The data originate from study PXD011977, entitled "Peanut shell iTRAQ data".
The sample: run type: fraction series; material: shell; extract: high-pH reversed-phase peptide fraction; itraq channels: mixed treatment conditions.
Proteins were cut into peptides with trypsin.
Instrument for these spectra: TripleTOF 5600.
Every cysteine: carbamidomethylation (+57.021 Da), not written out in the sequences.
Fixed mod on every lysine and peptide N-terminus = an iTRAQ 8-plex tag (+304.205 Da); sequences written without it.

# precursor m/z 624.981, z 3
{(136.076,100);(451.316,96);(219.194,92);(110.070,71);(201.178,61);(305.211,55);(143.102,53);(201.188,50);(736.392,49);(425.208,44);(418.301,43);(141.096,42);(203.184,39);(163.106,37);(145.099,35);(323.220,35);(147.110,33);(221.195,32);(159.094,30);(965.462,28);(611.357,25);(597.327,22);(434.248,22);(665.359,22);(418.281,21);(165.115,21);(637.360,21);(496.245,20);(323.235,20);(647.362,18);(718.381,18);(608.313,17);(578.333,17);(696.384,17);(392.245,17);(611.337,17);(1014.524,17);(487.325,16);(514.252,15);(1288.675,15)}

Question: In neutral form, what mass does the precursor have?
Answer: Mass (neutral) 1871.921 Da, computed as (m/z − 1.00728) × 3.

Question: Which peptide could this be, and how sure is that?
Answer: ICSAYDTFCK
Assignment confidence: 0.99

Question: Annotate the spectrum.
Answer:
| m/z | ion |
|---|---|
| 136.076 | imm(Y) |
| 305.211 | tag ion |
| 418.301 | b1 |
| 451.316 | y1 |
| 578.333 | b2 |
| 611.357 | y2 |
| 637.360 | a3 |
| 665.359 | b3 |
| 718.381 | b4-H2O |
| 736.392 | b4 |

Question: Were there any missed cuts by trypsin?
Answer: No missed cleavages.

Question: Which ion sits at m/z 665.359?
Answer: m/z 665.359: b3, the first 3 residues (ICS), charge 1+.

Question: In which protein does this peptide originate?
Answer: CASP-like protein (Ahy_A01g000918, A0A445ELH7), residues 150 to 159.

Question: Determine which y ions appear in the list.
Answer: y1 and y2.